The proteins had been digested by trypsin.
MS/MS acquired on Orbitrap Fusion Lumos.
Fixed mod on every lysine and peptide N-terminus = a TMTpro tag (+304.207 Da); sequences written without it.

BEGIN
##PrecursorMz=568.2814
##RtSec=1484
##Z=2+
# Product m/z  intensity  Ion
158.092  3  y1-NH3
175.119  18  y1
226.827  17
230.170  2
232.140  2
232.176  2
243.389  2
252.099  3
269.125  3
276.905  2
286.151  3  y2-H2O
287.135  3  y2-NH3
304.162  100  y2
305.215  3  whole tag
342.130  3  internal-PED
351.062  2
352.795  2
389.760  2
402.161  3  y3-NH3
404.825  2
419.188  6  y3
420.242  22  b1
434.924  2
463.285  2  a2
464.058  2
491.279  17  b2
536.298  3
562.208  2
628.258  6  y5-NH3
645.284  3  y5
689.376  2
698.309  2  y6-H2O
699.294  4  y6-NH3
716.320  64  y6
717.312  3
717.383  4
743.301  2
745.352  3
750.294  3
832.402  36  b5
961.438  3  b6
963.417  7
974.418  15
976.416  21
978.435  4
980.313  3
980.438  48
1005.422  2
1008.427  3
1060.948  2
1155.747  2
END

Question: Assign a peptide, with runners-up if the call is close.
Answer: DAPEDER
Estimated confidence: 0.95
Other contenders: none found

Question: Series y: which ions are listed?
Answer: y1, y2, y3, y5 and y6.